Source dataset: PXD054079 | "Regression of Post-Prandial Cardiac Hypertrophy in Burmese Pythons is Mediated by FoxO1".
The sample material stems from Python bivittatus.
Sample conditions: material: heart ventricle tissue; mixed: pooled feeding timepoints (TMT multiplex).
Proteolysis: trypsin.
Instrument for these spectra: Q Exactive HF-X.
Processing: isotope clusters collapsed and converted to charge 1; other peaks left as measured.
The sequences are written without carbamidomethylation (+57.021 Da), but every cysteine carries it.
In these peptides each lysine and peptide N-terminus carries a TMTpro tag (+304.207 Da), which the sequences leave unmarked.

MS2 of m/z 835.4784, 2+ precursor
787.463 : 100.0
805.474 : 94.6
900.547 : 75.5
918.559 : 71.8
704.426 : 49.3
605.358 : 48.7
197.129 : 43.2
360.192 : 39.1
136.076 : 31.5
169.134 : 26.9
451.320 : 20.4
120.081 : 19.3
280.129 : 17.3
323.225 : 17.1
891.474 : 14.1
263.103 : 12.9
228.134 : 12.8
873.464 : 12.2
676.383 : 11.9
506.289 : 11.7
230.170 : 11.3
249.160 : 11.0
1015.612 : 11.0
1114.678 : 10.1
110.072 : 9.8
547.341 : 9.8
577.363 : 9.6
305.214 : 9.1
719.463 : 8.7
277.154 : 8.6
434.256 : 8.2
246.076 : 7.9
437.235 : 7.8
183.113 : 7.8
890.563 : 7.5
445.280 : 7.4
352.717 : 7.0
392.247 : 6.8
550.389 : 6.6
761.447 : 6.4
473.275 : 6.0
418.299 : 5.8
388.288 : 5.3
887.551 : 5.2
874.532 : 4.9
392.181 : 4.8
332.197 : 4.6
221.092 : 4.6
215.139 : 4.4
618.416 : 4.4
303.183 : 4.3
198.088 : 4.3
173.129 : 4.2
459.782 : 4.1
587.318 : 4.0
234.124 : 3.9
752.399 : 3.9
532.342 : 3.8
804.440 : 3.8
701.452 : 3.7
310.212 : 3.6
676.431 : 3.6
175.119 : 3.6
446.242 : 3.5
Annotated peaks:
* 120.081 = imm. F
* 136.076 = imm. Y
* 169.134 = int. PV-CO
* 197.129 = int. PV
* 215.139 = int. TL
* 228.134 = int. LN
* 249.160 = int. YL-CO
* 263.103 = y2-NH3
* 277.154 = int. YL
* 280.129 = y2
* 305.214 = cleaved tag
* 310.212 = int. LPV
* 360.192 = int. PVY
* 392.247 = b1
* 473.275 = int. LPVY
* 506.289 = b2
* 577.363 = a3
* 587.318 = int. PVYLN
* 605.358 = b3
* 676.431 = a4
* 704.426 = b4
* 752.399 = y6
* 787.463 = b5-H2O
* 805.474 = b5
* 890.563 = a6
* 900.547 = b6-H2O
* 918.559 = b6
* 1015.612 = b7
* 1114.678 = b8
Best candidate: SNVVTLPVYLNF (0.99)
Modifications: only the fixed ones | Formula: C73[13C]7H125N15[15N]2O21 | Calculated mass: 1668.9411 Da | Cleavages seen: 9 of 11 | Taxon: Python bivittatus | Precursor neutral mass: 1668.942 Da | Residues whose order the peaks leave open: Y9-L10, N11-F12